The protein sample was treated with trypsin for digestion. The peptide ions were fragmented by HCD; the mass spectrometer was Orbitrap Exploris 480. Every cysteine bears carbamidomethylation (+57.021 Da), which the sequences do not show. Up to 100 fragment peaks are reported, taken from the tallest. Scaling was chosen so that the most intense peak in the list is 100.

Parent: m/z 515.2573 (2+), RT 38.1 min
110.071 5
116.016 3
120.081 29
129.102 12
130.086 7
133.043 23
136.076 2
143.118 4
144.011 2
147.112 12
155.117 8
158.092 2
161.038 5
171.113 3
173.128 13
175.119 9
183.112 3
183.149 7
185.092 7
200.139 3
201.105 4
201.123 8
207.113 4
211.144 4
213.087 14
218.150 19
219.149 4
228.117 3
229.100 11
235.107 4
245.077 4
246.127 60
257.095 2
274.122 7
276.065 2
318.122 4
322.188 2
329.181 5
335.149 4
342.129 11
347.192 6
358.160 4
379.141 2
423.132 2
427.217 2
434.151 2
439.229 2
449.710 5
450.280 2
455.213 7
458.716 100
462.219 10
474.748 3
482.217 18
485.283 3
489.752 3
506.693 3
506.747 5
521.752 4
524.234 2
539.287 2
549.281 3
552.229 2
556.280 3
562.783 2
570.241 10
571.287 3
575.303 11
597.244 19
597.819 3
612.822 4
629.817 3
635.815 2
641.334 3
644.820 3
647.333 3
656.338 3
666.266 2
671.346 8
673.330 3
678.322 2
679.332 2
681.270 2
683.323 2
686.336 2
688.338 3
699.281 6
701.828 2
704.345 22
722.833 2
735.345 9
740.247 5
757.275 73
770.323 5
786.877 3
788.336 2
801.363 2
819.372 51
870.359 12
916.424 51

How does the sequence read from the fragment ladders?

The precursor ion (m/z 515.2573, charge 2+) has a neutral mass of 1028.500 Da.

y-ion ladder, read starting at the C-terminus, from H2O plus a proton (19.018):
y1 147.112: +128.094 = K
y2 218.150: +71.038 = A
y3 347.192: +129.042 = E
y4 462.219: +115.027 = D
y5 575.303: +113.084 = L/I
y6 704.345: +129.042 = E
y7 819.372: +115.027 = D
y8 916.424: +97.052 = P
From the final y ion to the full peptide (MH+): 113.08 = L/I

Starting from a proton (1.007), the b series reads from the N-terminus:
b2 211.144: +210.137 = a gap (could be L/I + P, in either order)
b4 455.213: +244.069 = a gap (could be D + E, or M(+15.99) + P, in either order)
b6 683.323: +228.110 = a gap (could be D + L/I, or E + V, or M + P, in either order)
Last b ion to whole peptide (MH+, less water): 328.17 = an unread stretch

Answer: the peptide is IPDELDEAK, with calculated mass 1028.503 Da. Telling L from I takes more than these masses.

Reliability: very high, 99%
Fragment ions: 129.10 (y1-H2O), 130.09 (y1-NH3), 147.11 (y1), 183.15 (a2), 200.14 (y2-H2O), 201.12 (y2-NH3), 211.14 (b2), 218.15 (y2), 329.18 (y3-H2O), 342.13 (PDE internal), 347.19 (y3), 358.16 (DEL internal), 427.22 (a4), 449.71 (y8-H2O++), 455.21 (b4), 458.72 (y8++), 462.22 (y4), 506.75 (parent-NH3++), 570.24 (PDELD internal), 575.30 (y5), 683.32 (b6), 686.34 (y6-H2O), 699.28 (PDELDE internal), 704.35 (y6), 801.36 (y7-H2O), 819.37 (y7), 916.42 (y8)
Probably mixed in: CLCDFCR [z=2] - 175.12 (y1), 274.12 (b2), 335.15 (y2), 434.15 (b3), 482.22 (y3), 597.24 (y4), 757.28 (y5), 870.36 (y6)